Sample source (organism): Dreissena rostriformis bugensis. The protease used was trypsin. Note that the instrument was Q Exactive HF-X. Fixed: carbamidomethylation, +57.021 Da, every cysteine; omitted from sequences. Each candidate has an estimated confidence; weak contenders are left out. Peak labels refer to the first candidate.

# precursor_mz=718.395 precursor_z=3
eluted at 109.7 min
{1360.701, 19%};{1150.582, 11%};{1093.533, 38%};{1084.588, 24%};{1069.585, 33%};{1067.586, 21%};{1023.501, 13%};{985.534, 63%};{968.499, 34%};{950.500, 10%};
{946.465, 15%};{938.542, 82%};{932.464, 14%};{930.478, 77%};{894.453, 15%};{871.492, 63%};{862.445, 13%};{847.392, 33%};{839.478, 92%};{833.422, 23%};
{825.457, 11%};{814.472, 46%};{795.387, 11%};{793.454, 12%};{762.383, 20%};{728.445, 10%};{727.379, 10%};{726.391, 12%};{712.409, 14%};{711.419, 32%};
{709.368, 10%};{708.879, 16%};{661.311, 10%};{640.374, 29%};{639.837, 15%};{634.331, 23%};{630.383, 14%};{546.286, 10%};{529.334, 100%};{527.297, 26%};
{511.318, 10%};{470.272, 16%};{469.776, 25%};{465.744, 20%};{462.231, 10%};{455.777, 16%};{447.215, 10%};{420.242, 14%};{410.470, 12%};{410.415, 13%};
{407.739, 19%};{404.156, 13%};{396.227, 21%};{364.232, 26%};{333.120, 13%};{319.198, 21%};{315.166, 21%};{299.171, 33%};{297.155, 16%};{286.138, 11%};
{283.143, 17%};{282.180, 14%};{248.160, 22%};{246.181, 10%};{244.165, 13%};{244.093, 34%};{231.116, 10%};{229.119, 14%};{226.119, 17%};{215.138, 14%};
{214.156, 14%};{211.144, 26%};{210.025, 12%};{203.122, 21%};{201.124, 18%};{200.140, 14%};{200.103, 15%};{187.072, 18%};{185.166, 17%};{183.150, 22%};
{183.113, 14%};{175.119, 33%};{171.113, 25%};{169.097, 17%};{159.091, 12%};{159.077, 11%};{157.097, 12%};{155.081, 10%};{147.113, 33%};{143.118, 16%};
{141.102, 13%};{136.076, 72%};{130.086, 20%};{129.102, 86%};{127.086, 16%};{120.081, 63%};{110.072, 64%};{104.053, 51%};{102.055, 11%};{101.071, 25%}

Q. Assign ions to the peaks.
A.
* 101.071 = immonium Q
* 104.053 = immonium M
* 110.072 = immonium H
* 127.086 = GP-CO internal
* 129.102 = y1-H2O
* 130.086 = y1-NH3
* 136.076 = immonium Y
* 147.113 = y1
* 155.081 = GP internal
* 183.150 = PL-CO internal
* 200.103 = AQ internal
* 203.122 = VM-CO internal
* 211.144 = PL internal
* 231.116 = VM internal
* 248.160 = y2
* 282.180 = PLA internal
* 286.138 = PST internal
* 299.171 = AQV internal
* 319.198 = y3
* 364.232 = b3
* 407.739 = y8++
* 420.242 = b7++
* 469.776 = b8++
* 511.318 = y5-H2O
* 527.297 = b4
* 529.334 = y5
* 630.383 = y6
* 640.374 = b5
* 711.419 = b6
* 814.472 = y8
* 839.478 = b7
* 871.492 = y9
* 938.542 = b8
* 968.499 = y10-NH3
* 985.534 = y10
* 1069.585 = b9
* 1084.588 = y11

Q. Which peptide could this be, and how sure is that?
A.
1. LLHYLAQVMVNGPSTPLATK (0.99)
Likely co-fragmented peptide: GEGVFVWDVEGNK [z=2] - b2 187.072, b3 244.093, y5 546.286, y6 661.311, y7 847.392, y8 946.465, y9 1093.533